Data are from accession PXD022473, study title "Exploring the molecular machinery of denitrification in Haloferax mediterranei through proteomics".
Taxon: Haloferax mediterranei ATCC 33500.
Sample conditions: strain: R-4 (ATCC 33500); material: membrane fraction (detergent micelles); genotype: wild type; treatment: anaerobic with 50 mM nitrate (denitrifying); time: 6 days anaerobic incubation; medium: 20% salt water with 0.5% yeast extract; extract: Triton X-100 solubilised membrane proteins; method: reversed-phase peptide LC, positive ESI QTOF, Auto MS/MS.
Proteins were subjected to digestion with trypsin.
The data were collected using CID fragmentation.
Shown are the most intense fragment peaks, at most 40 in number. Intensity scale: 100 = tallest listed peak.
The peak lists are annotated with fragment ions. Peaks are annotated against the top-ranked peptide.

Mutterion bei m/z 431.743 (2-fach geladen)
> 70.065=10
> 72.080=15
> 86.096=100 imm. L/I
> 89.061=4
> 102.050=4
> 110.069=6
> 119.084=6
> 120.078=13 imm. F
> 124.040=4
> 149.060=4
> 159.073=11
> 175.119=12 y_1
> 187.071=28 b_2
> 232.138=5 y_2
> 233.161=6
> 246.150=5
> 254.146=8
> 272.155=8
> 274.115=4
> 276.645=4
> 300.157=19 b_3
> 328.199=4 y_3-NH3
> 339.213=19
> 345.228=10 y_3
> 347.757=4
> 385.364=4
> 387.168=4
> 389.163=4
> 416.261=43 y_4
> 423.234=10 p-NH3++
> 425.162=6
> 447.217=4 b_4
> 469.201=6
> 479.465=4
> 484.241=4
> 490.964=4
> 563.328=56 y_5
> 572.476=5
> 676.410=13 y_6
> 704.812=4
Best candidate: ADLFALGR
Certainty: fairly high, 95%
Next best: DALFGLAR [very low, 5%]
Mods: none; Calculated monoisotopic mass: 861.4709 Da; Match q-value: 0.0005; From protein: Actinobacteria/chloroflexi VLRF1 release factor domain-containing protein (HFX_2662, I3R7Y0)